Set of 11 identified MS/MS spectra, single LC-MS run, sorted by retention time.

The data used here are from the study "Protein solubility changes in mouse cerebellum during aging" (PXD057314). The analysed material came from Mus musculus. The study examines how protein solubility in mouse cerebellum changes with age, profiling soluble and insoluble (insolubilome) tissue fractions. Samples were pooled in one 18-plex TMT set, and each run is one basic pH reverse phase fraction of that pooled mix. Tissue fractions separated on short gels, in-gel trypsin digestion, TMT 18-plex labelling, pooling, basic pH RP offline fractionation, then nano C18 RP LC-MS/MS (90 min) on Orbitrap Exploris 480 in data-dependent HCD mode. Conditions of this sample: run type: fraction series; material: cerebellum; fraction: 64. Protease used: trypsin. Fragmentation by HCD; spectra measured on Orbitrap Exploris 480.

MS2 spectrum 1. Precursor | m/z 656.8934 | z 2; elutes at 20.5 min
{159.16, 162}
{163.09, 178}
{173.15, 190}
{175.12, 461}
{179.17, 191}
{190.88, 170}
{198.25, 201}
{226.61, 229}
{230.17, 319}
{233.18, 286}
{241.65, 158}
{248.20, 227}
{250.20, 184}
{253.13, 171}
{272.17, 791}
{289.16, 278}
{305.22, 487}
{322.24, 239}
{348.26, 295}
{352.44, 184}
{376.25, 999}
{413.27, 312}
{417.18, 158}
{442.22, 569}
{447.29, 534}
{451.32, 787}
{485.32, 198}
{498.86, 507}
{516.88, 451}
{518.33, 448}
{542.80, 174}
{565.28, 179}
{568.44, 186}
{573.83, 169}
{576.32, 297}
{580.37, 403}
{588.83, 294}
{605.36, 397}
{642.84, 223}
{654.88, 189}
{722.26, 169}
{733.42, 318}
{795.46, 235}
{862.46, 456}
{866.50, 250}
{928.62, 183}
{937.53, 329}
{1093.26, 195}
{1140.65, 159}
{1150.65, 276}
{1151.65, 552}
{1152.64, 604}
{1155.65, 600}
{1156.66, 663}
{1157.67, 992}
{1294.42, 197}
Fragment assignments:
451.32  y1
580.37  y2
795.46  y4
866.50  y5
937.53  y6
376.25  b1
447.29  b2
518.33  b3
605.36  b4
733.42  b5
862.46  b6
348.26  a1
305.22  cleaved tag
Best candidate: (+304.21)-AAASQEK(+304.21)
ID confidence: 0.99
Could also be: n/a
Mass error: +6.0 ppm | Cleavages seen: 6 of 6 | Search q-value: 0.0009 | Neutral mass: 1311.772 Da | Order not shown by the fragments: none

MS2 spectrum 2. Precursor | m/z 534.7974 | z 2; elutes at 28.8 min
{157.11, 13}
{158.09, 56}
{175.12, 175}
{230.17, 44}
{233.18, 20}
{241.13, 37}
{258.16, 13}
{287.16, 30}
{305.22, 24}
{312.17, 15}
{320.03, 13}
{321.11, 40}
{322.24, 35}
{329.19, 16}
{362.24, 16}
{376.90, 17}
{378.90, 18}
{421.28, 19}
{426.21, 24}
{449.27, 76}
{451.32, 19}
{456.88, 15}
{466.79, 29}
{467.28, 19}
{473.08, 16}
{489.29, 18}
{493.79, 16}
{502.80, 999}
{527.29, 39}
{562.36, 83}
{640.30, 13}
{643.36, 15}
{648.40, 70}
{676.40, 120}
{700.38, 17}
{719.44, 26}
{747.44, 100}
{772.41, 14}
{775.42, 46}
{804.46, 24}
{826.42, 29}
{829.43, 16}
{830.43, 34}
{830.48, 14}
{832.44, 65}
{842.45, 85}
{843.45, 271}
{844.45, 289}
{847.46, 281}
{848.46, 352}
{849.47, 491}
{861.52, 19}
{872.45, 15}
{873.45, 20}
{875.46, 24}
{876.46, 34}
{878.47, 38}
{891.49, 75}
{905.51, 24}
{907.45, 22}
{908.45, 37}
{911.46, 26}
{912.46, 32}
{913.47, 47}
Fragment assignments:
175.12  y1
362.24  b1
449.27  b2
562.36  b3
676.40  b4
747.44  b5
157.11  y1-H2O
158.09  y1-NH3
258.16  y2-CH4SO
329.19  y3-CH4SO
643.36  y6-CH4SO
830.48  b6-CH4SO
876.46  b6-H2O
421.28  a2
648.40  a4
719.44  a5
502.80  p-CH4SO^2
305.22  cleaved tag
Best candidate: (+304.21)-GSINAM(+15.99)R
ID confidence: 0.90
Could also be: n/a
Mass error: +7.9 ppm | Cleavages seen: 6 of 6 | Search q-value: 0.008 | Neutral mass: 1067.580 Da | Order not shown by the fragments: none

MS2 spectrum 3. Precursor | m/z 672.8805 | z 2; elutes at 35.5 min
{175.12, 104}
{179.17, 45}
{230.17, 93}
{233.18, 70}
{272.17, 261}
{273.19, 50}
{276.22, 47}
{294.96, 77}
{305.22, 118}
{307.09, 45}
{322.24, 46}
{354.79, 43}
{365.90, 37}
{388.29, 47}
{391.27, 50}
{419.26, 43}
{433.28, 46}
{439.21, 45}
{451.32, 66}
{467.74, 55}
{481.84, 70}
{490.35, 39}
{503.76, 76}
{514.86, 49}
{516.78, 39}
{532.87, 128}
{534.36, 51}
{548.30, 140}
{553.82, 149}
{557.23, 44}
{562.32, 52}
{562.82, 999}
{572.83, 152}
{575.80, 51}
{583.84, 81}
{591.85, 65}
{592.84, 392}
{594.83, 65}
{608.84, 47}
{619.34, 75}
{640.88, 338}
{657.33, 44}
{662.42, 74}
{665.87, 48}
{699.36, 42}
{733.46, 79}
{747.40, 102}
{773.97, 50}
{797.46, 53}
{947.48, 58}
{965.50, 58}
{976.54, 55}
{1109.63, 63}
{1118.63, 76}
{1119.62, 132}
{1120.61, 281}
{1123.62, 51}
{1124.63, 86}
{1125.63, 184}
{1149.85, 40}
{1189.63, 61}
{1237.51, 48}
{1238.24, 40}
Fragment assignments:
451.32  y1
797.46  y5
419.26  b1
548.30  b2
619.34  b3
747.40  b5
534.36  y2-CH4SO
662.42  y4-CH4SO
733.46  y5-CH4SO
391.27  a1
640.88  p-CH4SO^2
305.22  cleaved tag
Best candidate: (+304.21)-NEAGAM(+15.99)K(+304.21)
ID confidence: 0.90
Could also be: n/a
Mass error: +7.4 ppm | Cleavages seen: 5 of 6 | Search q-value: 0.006 | Neutral mass: 1343.746 Da | Order not shown by the fragments: G4-A5

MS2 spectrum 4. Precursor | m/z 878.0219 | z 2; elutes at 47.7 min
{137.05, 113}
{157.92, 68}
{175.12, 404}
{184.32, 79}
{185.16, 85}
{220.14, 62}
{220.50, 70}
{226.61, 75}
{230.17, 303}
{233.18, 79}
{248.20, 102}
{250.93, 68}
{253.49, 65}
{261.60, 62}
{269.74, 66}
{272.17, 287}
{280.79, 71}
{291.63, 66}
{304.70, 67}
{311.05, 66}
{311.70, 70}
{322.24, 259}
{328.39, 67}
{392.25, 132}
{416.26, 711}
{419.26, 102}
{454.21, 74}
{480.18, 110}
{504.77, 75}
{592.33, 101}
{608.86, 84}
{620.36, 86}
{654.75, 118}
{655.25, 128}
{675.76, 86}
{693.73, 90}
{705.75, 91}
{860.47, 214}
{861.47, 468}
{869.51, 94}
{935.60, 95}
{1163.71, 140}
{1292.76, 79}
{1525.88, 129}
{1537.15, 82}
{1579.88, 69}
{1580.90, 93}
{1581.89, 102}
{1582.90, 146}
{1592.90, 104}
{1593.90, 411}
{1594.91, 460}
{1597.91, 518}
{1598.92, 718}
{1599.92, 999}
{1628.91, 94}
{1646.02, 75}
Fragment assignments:
175.12  y1
935.60  y5
1163.71  y7
1292.76  y8
392.25  b1
592.33  b3
869.51  p-NH3^2
Best candidate: (+304.21)-SAEVELQSK(+304.21)R
ID confidence: 0.90
Could also be: n/a
Mass error: +6.2 ppm | Cleavages seen: 5 of 9 | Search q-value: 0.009 | Neutral mass: 1754.029 Da | Order not shown by the fragments: V4-E5, L6-K9

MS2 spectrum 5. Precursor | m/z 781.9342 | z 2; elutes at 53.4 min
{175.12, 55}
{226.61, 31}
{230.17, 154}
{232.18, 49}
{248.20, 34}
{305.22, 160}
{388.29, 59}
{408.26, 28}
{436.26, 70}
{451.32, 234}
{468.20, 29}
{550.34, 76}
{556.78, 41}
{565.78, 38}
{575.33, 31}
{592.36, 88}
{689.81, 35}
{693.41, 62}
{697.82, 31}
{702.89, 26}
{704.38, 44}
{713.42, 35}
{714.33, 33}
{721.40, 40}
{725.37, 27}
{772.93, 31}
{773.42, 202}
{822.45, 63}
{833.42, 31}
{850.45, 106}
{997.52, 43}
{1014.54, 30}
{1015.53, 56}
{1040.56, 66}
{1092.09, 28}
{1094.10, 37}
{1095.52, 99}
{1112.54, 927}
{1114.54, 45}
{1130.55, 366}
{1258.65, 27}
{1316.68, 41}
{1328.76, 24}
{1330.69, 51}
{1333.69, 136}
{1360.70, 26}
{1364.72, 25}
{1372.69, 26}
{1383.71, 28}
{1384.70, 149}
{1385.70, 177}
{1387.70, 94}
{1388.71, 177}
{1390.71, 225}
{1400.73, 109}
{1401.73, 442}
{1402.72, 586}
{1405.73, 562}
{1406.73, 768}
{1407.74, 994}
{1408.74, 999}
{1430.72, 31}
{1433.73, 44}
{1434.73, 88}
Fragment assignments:
451.32  y1
713.42  y3
436.26  b1
592.36  b2
721.40  b3
850.45  b4
997.52  b5
1112.54  b6
556.78  b6^2
575.33  b2-NH3
704.38  b3-NH3
833.42  b4-NH3
1095.52  b6-NH3
408.26  a1
693.41  a3
822.45  a4
772.93  p-H2O^2
773.42  p-NH3^2
305.22  cleaved tag
Best candidate: (+304.21)-MREEFDK(+304.21)
ID confidence: 0.95
Could also be: n/a
Mass error: +7.6 ppm | Cleavages seen: 6 of 6 | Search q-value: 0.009 | Neutral mass: 1561.854 Da | Order not shown by the fragments: none

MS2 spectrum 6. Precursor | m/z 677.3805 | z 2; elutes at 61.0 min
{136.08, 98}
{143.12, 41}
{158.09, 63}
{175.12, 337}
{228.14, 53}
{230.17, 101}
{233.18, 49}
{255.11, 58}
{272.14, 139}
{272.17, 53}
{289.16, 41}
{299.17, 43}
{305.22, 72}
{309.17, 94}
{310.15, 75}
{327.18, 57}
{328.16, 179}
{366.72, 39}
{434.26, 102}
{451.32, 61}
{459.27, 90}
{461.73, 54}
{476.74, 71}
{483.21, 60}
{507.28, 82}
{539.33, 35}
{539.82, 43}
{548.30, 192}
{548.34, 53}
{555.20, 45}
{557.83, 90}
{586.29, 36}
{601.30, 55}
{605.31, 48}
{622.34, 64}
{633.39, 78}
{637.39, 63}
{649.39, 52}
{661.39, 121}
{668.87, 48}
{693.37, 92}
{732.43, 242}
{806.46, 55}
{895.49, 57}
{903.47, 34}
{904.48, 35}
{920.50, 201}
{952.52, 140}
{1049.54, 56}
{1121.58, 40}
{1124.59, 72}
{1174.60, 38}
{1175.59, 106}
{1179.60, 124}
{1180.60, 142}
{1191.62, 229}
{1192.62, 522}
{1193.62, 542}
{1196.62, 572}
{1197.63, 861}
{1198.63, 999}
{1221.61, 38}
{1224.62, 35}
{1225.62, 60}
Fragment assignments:
175.12  y1
289.16  y2
459.27  y4
622.34  y5
693.37  y6
806.46  y7
920.50  y8
434.26  b1
548.30  b2
661.39  b3
732.43  b4
895.49  b5
952.52  b6
158.09  y1-NH3
272.14  y2-NH3
605.31  y5-NH3
903.47  y8-NH3
633.39  a3
668.87  p-NH3^2
299.17  internal-NIA
136.08  Imm-Y
305.22  cleaved tag
904.48  y8-NH3+i
Best candidate: (+304.21)-ENIAYGLNR
ID confidence: 0.99
Could also be: n/a
Mass error: +6.7 ppm | Cleavages seen: 8 of 8 | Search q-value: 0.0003 | Neutral mass: 1352.746 Da | Order not shown by the fragments: none

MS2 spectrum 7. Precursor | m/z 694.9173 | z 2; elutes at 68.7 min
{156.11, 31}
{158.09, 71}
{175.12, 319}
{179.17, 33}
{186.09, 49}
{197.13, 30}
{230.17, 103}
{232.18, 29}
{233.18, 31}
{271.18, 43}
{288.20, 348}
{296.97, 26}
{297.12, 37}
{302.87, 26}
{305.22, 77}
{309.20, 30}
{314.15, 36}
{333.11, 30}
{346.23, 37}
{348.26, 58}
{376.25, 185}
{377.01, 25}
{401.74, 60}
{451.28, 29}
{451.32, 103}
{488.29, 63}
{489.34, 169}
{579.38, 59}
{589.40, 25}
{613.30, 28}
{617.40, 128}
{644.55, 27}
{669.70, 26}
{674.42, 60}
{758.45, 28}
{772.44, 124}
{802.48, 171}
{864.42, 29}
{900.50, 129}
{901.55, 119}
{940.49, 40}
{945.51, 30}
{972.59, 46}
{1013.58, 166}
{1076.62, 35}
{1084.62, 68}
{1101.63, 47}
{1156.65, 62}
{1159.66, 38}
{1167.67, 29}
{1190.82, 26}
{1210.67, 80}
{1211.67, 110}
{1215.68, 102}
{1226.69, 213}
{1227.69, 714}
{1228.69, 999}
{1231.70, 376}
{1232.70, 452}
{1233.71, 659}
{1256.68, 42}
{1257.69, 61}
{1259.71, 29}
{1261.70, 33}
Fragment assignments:
175.12  y1
288.20  y2
488.29  y4
772.44  y7
900.50  y8
1013.58  y9
376.25  b1
489.34  b2
617.40  b3
674.42  b4
802.48  b5
901.55  b6
972.59  b7
1101.63  b8
158.09  y1-NH3
271.18  y2-NH3
348.26  a1
589.40  a3
314.15  internal-QGQ
305.22  cleaved tag
Best candidate: (+304.21)-ALQGQVAELR
ID confidence: 0.99
Could also be: n/a
Mass error: +6.7 ppm | Cleavages seen: 9 of 9 | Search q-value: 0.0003 | Neutral mass: 1387.820 Da | Order not shown by the fragments: none

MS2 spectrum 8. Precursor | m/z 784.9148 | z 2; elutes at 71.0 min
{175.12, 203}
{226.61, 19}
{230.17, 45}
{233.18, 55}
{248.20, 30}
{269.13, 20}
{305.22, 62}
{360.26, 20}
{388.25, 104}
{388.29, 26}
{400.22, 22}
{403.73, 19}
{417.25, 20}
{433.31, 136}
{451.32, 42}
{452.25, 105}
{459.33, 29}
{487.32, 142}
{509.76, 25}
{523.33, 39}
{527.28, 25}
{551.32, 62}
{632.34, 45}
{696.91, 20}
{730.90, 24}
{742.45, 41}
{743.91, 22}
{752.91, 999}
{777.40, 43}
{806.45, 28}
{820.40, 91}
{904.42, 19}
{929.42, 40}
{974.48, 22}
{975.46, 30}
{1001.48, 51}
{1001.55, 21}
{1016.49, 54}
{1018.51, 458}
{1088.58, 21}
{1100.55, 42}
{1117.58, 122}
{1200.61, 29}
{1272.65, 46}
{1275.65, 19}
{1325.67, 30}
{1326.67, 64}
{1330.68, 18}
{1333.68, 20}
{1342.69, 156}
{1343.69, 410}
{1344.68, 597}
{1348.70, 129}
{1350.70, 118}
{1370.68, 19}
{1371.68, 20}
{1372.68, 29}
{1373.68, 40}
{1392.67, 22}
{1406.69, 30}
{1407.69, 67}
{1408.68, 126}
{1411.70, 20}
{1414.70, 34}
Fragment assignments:
175.12  y1
417.25  y3
632.34  y6
820.40  y8
1018.51  y10
509.76  y10^2
1117.58  y11
452.25  b1
551.32  b2
806.45  b5
400.22  y3-NH3
904.42  y9-NH3
1001.48  y10-NH3
1100.55  y11-NH3
487.32  b2-CH4SO
742.45  b5-CH4SO
1001.55  b8-CH4SO
1088.58  b9-CH4SO
523.33  a2
752.91  p-CH4SO^2
305.22  cleaved tag
Best candidate: (+304.21)-M(+15.99)VPTGMGASLER
ID confidence: 0.99
Could also be: n/a
Mass error: +8.1 ppm | Cleavages seen: 7 of 11 | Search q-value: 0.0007 | Neutral mass: 1567.815 Da | Order not shown by the fragments: P3-T4, G7-S9, L10-E11

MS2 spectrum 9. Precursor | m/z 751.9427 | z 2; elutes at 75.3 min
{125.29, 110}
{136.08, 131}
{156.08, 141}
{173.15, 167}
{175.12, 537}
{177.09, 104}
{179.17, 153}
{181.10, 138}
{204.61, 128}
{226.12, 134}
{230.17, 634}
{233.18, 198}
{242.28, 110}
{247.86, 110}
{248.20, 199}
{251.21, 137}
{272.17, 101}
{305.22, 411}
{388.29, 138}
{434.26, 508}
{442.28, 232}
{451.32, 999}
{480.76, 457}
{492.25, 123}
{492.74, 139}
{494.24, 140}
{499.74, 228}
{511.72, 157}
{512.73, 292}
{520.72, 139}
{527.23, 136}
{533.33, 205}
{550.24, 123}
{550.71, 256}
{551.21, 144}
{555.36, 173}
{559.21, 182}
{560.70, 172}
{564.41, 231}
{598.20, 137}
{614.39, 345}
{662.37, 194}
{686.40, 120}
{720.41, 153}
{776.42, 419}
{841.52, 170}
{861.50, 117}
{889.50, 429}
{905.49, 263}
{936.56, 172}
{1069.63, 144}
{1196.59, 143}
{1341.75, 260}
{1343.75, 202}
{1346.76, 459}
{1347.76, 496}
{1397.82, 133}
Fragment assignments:
451.32  y1
614.39  y2
841.52  y4
1069.63  y6
434.26  b1
533.33  b2
662.37  b3
776.42  b4
889.50  b5
861.50  a5
136.08  Imm-Y
305.22  cleaved tag
Best candidate: (+304.21)-EVENLYK(+304.21)
ID confidence: 0.98
Could also be: n/a
Mass error: +4.7 ppm | Cleavages seen: 6 of 6 | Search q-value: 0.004 | Neutral mass: 1501.871 Da | Order not shown by the fragments: none

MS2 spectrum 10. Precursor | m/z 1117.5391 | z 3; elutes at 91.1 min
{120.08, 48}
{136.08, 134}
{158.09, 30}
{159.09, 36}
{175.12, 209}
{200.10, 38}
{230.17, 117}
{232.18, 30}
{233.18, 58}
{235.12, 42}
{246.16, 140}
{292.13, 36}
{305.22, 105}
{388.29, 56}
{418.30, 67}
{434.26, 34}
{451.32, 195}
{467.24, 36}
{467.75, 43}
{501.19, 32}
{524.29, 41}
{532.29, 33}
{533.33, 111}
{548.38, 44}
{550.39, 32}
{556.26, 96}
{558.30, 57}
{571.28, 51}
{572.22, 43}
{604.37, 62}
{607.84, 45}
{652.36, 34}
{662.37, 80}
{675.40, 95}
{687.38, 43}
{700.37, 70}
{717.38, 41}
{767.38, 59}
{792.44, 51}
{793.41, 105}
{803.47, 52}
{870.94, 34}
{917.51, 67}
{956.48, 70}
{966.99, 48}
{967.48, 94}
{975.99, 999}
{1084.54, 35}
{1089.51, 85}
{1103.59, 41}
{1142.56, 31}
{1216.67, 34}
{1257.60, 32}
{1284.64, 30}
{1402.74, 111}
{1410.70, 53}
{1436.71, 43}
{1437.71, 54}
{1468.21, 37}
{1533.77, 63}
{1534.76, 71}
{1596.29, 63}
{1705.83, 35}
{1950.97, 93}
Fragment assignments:
175.12  y1
556.26  y4
1089.51  y9
1436.71  y12
1533.77  y13
767.38  y13^2
434.26  b1
533.33  b2
662.37  b3
793.41  b4
956.48  b5
1084.54  b6
158.09  y1-NH3
200.10  internal-GAA
136.08  Imm-Y
305.22  cleaved tag
1437.71  y12+i
1534.76  y13+i
Best candidate: (+304.21)-EVEMYQGAAQYENPPHIYALADSMYR
ID confidence: 0.90
Could also be: n/a
Mass error: +7.3 ppm | Cleavages seen: 11 of 25 | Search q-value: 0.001 | Neutral mass: 3349.595 Da | Order not shown by the fragments: G7-N13, P15-I17, Y18-D22, S23-Y25

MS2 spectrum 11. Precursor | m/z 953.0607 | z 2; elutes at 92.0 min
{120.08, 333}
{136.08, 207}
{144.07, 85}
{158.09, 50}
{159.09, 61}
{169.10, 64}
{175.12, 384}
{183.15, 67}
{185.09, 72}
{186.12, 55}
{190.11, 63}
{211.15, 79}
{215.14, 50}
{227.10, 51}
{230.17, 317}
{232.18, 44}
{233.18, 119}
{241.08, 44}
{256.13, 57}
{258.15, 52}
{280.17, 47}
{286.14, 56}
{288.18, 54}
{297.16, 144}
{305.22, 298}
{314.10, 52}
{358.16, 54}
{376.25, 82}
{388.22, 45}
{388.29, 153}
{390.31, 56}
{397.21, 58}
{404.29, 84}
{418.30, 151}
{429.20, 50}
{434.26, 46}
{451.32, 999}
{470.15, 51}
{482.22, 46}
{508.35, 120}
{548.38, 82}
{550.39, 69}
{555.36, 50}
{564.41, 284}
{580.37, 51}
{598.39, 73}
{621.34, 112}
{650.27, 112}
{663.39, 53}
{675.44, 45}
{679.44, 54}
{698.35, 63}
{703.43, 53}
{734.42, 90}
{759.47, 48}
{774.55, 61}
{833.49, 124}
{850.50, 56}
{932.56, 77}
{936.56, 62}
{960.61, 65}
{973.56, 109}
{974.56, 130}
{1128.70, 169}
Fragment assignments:
451.32  y1
598.39  y2
973.56  y5
376.25  b1
621.34  b3
734.42  b4
833.49  b5
932.56  b6
120.08  Imm-F
305.22  cleaved tag
974.56  y5+i
Best candidate: (+304.21)-AMNIVVPFMFK(+304.21)
ID confidence: 0.99
Could also be: n/a
Mass error: +8.1 ppm | Cleavages seen: 7 of 10 | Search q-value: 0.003 | Neutral mass: 1904.107 Da | Order not shown by the fragments: M2-N3, P7-M9